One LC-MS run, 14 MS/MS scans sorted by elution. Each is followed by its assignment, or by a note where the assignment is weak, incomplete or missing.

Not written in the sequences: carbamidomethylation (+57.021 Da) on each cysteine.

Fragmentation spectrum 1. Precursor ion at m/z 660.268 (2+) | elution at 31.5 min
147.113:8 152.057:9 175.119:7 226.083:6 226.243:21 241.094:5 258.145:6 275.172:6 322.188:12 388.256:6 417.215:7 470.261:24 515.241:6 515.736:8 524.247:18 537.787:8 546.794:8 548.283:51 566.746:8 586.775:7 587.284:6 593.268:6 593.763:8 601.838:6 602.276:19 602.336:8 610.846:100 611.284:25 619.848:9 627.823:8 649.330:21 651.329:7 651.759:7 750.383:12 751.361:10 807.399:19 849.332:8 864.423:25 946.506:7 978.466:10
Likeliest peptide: SSS[+79.9663]NGGTTPEFR (70%); alternatively SS[+79.9663]SNGGTTPEFR (15%); alternatively S[+79.9663]SSNGGTTPEFR (15%)
The peaks do not settle the modification site.
Fragment matches (top candidate): y1 at 175.119, y2 at 322.188, y10-98^2 at 524.247, y4 at 548.283, precursor-98^2 at 611.284, y5 at 649.330, precursor-17^2 at 651.759, y6 at 750.383, y7 at 807.399, y8 at 864.423, y9 at 978.466

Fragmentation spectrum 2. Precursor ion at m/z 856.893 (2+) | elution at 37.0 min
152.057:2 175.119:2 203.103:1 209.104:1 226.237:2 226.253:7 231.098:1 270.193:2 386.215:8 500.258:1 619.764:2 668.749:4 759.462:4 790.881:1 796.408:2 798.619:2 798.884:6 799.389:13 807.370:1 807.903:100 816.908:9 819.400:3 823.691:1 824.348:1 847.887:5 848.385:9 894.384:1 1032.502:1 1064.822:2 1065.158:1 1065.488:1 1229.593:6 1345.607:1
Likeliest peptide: RLPYSSDVNQS[+79.9663]PNR (90%)
Fragment matches: y1 at 175.119, b2 at 270.193, y3 at 386.215, y7-98 at 796.408, precursor-98^2 at 807.903, b7 at 819.400, precursor-18^2 at 847.887, precursor-17^2 at 848.385, y7 at 894.384, b9 at 1032.502, b11-98 at 1229.593, y12-98 at 1345.607

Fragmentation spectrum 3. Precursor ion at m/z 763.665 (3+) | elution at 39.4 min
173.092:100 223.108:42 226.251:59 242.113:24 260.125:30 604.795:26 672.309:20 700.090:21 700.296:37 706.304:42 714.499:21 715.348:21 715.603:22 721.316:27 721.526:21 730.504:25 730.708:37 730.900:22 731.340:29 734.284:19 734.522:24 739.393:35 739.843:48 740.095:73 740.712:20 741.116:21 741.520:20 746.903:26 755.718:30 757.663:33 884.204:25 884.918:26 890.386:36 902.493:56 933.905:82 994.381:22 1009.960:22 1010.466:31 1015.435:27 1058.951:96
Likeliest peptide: TASYSSYADHHS[+79.9663]PGLTTQGTK (90%)
Fragment matches: b2 at 173.092, b3-18 at 242.113, b3 at 260.125, y12^2 at 672.309, y19^3 at 706.304, precursor-18^3 at 757.663, y17-98^2 at 884.918, y16^2 at 890.386, y9 at 902.493, y17^2 at 933.905, y19-98^2 at 1009.960, y19-98^2 isotope at 1010.466, y18^2 at 1015.435, y19^2 at 1058.951

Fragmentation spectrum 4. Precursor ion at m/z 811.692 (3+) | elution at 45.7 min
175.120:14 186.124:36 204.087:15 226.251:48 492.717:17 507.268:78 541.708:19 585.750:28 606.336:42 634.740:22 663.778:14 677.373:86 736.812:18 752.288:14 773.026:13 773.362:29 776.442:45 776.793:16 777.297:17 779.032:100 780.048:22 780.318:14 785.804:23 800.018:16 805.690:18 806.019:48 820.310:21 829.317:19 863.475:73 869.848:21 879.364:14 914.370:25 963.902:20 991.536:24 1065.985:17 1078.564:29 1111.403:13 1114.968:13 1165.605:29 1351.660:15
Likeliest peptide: SRGS[+79.9663]FHSNEGESSQSVAVGFQR (80%); alternatively S[+79.9663]RGSFHSNEGESSQSVAVGFQR (10%); alternatively SRGSFHS[+79.9663]NEGESSQSVAVGFQR (5%)
The peaks do not settle the modification site.
Protein match: Uncharacterized protein (At5g48335, A0A654G9M9)
Residues: 35-56
Fragment matches (top candidate): y1 at 175.120, b9-98^2 at 492.717, y4 at 507.268, b9^2 at 541.708, b11-98^2 at 585.750, y5 at 606.336, b11^2 at 634.740, y6 at 677.373, b14-98^2 at 736.812, b6 at 752.288, y7 at 776.442, b14-18^2 at 776.793, b14-18^2 isotope at 777.297, precursor-98^3 at 779.032, b14^2 at 785.804, precursor-18^3 at 805.690, precursor-17^3 at 806.019, b15-18^2 at 820.310, b15^2 at 829.317, y8 at 863.475, b16-18^2 at 869.848, b17^2 at 914.370, b18^2 at 963.902, y9 at 991.536, y10 at 1078.564, y11 at 1165.605, y13 at 1351.660

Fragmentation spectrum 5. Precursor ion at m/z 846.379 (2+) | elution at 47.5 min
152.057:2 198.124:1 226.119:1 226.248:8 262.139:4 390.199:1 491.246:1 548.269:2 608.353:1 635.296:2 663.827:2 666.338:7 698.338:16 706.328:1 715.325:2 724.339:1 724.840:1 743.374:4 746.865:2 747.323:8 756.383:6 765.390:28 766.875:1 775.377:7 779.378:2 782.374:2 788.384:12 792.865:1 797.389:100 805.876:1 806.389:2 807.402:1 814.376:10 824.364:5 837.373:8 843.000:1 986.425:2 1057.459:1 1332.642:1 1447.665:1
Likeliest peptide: TPS[+79.9663]RLAGM[+15.9949]FSGTQDK (99%)
Protein match: LIM domain-containing protein WLIM2a (WLIN2A, O04193)
Residues: 94-108
Fragment matches: y2 at 262.139, y3 at 390.199, y4 at 491.246, y5 at 548.269, b6-98 at 608.353, b5 at 635.296, y12^2 at 663.827, y13-98^2 at 698.338, b6 at 706.328, y13-64^2 at 715.325, b14-98^2 at 724.339, b14-98^2 isotope at 724.840, y14-98^2 at 746.865, y13^2 at 747.323, y7 at 782.374, precursor-98^2 at 797.389, precursor-64^2 at 814.376, precursor-18^2 at 837.373, y9 at 986.425, b9 at 1057.459, b13-98 at 1332.642, b14-98 at 1447.665

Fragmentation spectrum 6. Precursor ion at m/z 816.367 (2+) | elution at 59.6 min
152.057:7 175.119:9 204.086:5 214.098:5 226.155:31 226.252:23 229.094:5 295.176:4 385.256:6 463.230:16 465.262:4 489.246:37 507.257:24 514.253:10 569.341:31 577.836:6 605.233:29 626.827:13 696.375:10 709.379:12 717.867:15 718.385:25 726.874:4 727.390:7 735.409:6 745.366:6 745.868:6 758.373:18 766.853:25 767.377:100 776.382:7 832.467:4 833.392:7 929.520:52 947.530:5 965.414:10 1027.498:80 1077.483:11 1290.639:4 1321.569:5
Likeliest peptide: [-17.0265]-QTS[+79.9663]PKPPPS[+79.9663]PSPLR (85%); alternatively [-17.0265]-QT[+79.9663]SPKPPPS[+79.9663]PSPLR (10%)
The peaks do not settle the modification site.
Protein match: UDP-glucuronic acid decarboxylase 5 (UXS5, Q9SN95)
Residues: 7-20
Fragment matches (top candidate): y1 at 175.119, int. PK at 226.155, y3 at 385.256, y9-98^2 at 465.262, b5-98 at 507.257, y9^2 at 514.253, y5 at 569.341, y11-98^2 at 577.836, b5 at 605.233, y11^2 at 626.827, y7-98 at 735.409, precursor-98^2 at 767.377, y8-98 at 832.467, y7 at 833.392, y9-98 at 929.520, b9-98 at 965.414, y9 at 1027.498

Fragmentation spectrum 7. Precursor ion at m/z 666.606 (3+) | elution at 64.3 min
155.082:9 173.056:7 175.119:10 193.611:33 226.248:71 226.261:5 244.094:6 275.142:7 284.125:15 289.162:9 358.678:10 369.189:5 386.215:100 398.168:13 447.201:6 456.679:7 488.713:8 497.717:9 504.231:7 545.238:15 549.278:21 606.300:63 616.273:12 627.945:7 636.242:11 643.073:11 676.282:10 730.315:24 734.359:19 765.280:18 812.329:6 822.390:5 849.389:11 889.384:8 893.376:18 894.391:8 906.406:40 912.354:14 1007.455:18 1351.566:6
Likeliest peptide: T[+79.9663]AENFANYTGDQGYPGGR (99%)
Fragment matches: b2-98 at 155.082, int. GD at 173.056, y1 at 175.119, y4^2 at 193.611, int. EN at 244.094, y5^2 at 275.142, b3-98 at 284.125, y3 at 289.162, y4-17 at 369.189, y4 at 386.215, b4-98 at 398.168, int. NFAN at 447.201, y10^2 at 504.231, b5-98 at 545.238, y5 at 549.278, y6 at 606.300, b6-98 at 616.273, b7-98 at 730.315, y7 at 734.359, y8 at 849.389, y9-17 at 889.384, b8-98 at 893.376, y9 at 906.406, y10 at 1007.455, b13-98 at 1351.566

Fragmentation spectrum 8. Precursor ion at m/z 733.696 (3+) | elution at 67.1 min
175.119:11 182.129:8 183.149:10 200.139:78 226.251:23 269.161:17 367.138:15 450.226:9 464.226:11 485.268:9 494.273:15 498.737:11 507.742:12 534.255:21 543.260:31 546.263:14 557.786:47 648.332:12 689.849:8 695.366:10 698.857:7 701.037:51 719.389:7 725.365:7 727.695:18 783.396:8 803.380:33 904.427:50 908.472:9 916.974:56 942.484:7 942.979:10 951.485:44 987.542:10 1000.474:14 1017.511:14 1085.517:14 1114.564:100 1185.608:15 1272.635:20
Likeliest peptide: AKS[+79.9663]PGLVGHSAPLTAWNQER (99%)
Fragment matches: y1 at 175.119, b2-18 at 182.129, b2 at 200.139, b3-98 at 269.161, b3 at 367.138, b9^2 at 464.226, b11-98^2 at 494.273, b10-18^2 at 498.737, b10^2 at 507.742, b11-18^2 at 534.255, b11^2 at 543.260, y4 at 546.263, y9^2 at 557.786, b13^2 at 648.332, b14-18^2 at 689.849, b14^2 at 698.857, precursor-98^3 at 701.037, b15-18^2 at 725.365, precursor-18^3 at 727.695, y14^2 at 783.396, y6 at 803.380, y7 at 904.427, y17^2 at 916.974, y18-98^2 at 951.485, b11-98 at 987.542, y18^2 at 1000.474, y8 at 1017.511, b11 at 1085.517, y9 at 1114.564, y10 at 1185.608, y11 at 1272.635

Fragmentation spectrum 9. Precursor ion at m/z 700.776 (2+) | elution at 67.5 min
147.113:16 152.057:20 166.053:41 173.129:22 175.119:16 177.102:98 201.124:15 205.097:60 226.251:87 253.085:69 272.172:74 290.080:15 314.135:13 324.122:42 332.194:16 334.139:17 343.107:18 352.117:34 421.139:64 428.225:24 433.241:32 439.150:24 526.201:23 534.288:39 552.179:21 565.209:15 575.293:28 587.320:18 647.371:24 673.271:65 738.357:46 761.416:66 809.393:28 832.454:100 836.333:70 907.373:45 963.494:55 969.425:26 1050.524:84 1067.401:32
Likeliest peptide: GFECAYFSS[+79.9663]PR (80%); alternatively GFECAYFS[+79.9663]SPR (10%)
The peaks do not settle the modification site.
Fragment matches (top candidate): y1 at 175.119, a2 at 177.102, b2 at 205.097, y2 at 272.172, int. EC at 290.080, b3 at 334.139, y4-98 at 428.225, y4 at 526.201, b5 at 565.209, y5-98 at 575.293, y5 at 673.271, y6-98 at 738.357, y7-98 at 809.393, y6 at 836.333, y7 at 907.373, y8-98 at 969.425, y8 at 1067.401

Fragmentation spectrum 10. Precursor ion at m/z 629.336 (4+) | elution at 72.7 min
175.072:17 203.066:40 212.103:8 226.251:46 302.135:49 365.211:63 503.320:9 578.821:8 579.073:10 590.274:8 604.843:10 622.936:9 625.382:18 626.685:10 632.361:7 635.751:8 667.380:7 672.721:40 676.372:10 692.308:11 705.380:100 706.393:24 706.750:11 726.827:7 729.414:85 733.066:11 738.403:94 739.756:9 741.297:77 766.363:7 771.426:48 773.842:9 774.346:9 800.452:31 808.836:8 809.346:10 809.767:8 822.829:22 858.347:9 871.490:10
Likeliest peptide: SDVVSVRPVLSNKQS[+79.9663]NVSLHLR (35%); alternatively SDVVSVRPVLS[+79.9663]NKQSNVSLHLR (25%); alternatively SDVVS[+79.9663]VRPVLSNKQSNVSLHLR (20%); alternatively anything else (20%)
The peaks do not settle the modification site.
Fragment matches (top candidate): a2 at 175.072, b2 at 203.066, b3 at 302.135, y20^4 at 578.821, y20^4 isotope at 579.073, precursor-98^4 at 604.843, y5 at 625.382, y17^3 at 676.372, y18^3 at 705.380, y19^3 at 738.403, y20^3 at 771.426, y21^3 at 809.767

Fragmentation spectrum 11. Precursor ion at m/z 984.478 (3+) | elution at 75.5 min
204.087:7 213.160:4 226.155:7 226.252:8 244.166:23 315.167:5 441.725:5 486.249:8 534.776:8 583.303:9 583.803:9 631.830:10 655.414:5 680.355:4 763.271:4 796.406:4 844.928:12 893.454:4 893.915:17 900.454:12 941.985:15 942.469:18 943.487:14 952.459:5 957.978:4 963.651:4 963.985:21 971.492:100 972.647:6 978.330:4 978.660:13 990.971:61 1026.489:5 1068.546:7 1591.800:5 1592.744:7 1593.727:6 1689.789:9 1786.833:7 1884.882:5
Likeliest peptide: RVDAGGASSVAPPPPPPTNVES[+79.9663]GGEEVAVK (50%); alternatively RVDAGGASSVAPPPPPPT[+79.9663]NVESGGEEVAVK (5%); alternatively anything else (45%)
The peaks do not settle the modification site.
Fragment matches (top candidate): int. TNV at 315.167, b10-18^2 at 441.725, b11^2 at 486.249, b12^2 at 534.776, b13^2 at 583.303, b13^2 isotope at 583.803, b14^2 at 631.830, b15^2 at 680.355, y16-98^2 at 796.406, y17-98^2 at 844.928, y18-98^2 at 893.454, y17^2 at 893.915, b10 at 900.454, y19-98^2 at 941.985, b11 at 971.492, y19^2 at 990.971, y20^2 at 1026.489, b12 at 1068.546, y16-98 at 1591.800, y16 at 1689.789, y17 at 1786.833

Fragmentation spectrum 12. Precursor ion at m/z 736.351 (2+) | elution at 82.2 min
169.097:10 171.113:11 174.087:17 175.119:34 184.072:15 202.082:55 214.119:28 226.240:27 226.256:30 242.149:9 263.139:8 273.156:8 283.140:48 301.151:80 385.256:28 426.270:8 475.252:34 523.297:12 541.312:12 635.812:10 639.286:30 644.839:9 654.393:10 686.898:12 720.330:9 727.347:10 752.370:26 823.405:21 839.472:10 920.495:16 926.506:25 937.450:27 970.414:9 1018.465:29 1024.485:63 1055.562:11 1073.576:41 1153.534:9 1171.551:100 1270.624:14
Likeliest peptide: NSVFSNALSS[+79.9663]PIR (90%); alternatively NSVFSNALS[+79.9663]SPIR (10%)
The peaks do not settle the modification site.
Fragment matches (top candidate): a2 at 174.087, y1 at 175.119, b2-18 at 184.072, b2 at 202.082, a3 at 273.156, b3-18 at 283.140, b3 at 301.151, y3 at 385.256, y5-98 at 541.312, y11^2 at 635.812, y5 at 639.286, y6-98 at 654.393, b7 at 720.330, precursor-18^2 at 727.347, y6 at 752.370, y7 at 823.405, y8-98 at 839.472, y9-98 at 926.506, y8 at 937.450, y9 at 1024.485, y10-98 at 1073.576, y10-18 at 1153.534, y10 at 1171.551, y11 at 1270.624

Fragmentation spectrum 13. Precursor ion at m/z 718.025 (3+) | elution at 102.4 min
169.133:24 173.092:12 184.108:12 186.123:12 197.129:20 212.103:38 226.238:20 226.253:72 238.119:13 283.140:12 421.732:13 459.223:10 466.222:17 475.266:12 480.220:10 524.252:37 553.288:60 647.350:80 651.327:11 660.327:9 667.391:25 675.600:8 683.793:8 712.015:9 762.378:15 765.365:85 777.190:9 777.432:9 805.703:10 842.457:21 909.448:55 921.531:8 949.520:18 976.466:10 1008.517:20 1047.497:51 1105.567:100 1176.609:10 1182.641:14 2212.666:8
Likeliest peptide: RLS[+79.9663]TLNPNAPVFDPVEFR (65%); alternatively RLST[+79.9663]LNPNAPVFDPVEFR (25%)
The peaks do not settle the modification site.
Fragment matches (top candidate): int. PV-28 at 169.133, int. NP-28 at 184.108, int. PV at 197.129, int. NP at 212.103, int. PNA at 283.140, int. PVFD at 459.223, b9-98^2 at 475.266, b8-17^2 at 480.220, b9^2 at 524.252, y9^2 at 553.288, y5 at 647.350, b5 at 651.327, b6-98 at 667.391, precursor-18^3 at 712.015, y6 at 762.378, b6 at 765.365, y7 at 909.448, b9-98 at 949.520, b8 at 976.466, y8 at 1008.517, b9 at 1047.497, y9 at 1105.567, y10 at 1176.609

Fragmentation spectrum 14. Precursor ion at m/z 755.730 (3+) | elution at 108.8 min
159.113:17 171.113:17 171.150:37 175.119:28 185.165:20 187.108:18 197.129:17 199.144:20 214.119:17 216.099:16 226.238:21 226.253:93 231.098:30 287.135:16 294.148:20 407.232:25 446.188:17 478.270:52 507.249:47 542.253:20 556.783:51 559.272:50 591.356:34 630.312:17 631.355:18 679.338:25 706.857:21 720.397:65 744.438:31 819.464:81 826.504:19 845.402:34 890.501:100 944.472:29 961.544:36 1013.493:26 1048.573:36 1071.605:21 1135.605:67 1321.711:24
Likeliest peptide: TETNIASGAVSVSSAAVELALM[+15.9949]K (99%)
Fragment matches: int. VS-28 at 159.113, int. AV at 171.113, int. VS at 187.108, int. TN at 216.099, b2 at 231.098, int. ASGA at 287.135, y2 at 294.148, y3 at 407.232, b4 at 446.188, y4 at 478.270, b5 at 559.272, y5 at 591.356, b6 at 630.312, y6 at 720.397, y7 at 819.464, y8-64 at 826.504, b9 at 845.402, y8 at 890.501, b10 at 944.472, y9 at 961.544, b11-18 at 1013.493, y10 at 1048.573, y11-64 at 1071.605, y11 at 1135.605, y13 at 1321.711

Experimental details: The biological source of the sample is Arabidopsis thaliana. The study tracks how the Arabidopsis phosphoproteome responds to abscisic acid over time in shoots and roots. Two-week-old wild-type Col-0 seedlings were treated with 50 µM ABA for 0, 15, 30 and 90 min, with three independent biological replicates per condition. Sample details: strain: Col-0; genotype: wild type; material: shoot; treatment: abscisic acid (ABA); dose: 50 µM; time: 90 min; extract: phosphopeptide enrichment (HAMMOC). The digestion used trypsin. Fragmentation: HCD; instrument: Q Exactive.